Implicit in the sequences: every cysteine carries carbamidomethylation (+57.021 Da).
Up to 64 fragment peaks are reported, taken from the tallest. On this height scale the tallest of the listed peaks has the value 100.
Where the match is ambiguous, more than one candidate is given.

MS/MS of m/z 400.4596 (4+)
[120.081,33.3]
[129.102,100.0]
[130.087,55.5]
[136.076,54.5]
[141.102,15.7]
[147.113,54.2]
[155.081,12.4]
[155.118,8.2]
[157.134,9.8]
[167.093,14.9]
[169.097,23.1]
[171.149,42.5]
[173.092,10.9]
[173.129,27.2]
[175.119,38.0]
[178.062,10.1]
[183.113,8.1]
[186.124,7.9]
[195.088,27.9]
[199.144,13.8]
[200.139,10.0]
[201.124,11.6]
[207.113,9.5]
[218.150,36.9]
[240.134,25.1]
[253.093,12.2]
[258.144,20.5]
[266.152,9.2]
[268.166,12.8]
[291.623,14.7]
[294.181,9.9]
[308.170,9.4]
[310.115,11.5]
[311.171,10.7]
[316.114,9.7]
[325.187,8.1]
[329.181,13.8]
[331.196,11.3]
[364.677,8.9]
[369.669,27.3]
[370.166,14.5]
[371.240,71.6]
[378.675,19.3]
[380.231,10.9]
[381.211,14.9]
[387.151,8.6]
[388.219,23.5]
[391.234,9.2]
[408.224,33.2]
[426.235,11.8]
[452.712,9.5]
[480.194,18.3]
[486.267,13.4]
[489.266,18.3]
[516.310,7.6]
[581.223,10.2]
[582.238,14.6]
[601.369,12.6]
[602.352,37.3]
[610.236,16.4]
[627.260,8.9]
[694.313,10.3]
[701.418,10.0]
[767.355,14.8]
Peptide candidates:
#1 EKPAVLGHDEAAYAK - 0.98
Mods: none; Calculated monoisotopic mass: 1597.8100 Da; Error: -0.5 ppm; Bonds covered: 7 of 14; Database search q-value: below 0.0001; From protein: Peptidoglycan-associated lipoprotein (pal, B4ESS5); Protein positions: 143-157; Organism: Proteus mirabilis; Neutral mass: 1597.809 Da
Fragment annotation: 129.10 y1-H2O, 130.09 y1-NH3, 136.08 immonium Y, 147.11 y1, 218.15 y2, 408.22 b4-H2O, 240.13 b2-H2O, 169.10 b3-H2O 2+, 258.14 b2, 381.21 y3, 767.36 y7, 268.17 internal-PAV, 426.24 b4, 201.12 y2-NH3, 310.12 internal-GHD, 200.14 y2-H2O, 316.11 internal-DEA, 452.71 y8 2+, 308.17 internal-LGH, 387.15 internal-DEAA

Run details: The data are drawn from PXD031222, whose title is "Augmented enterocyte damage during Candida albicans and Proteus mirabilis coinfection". Organisms in this study: Candida albicans and Proteus mirabilis HI4320. Recorded for this sample: strain: HI4320; medium: KBM cell culture medium; treatment: none (unconditioned medium); time: 5 h. The proteins were cleaved with trypsin. Run on Q Exactive HF.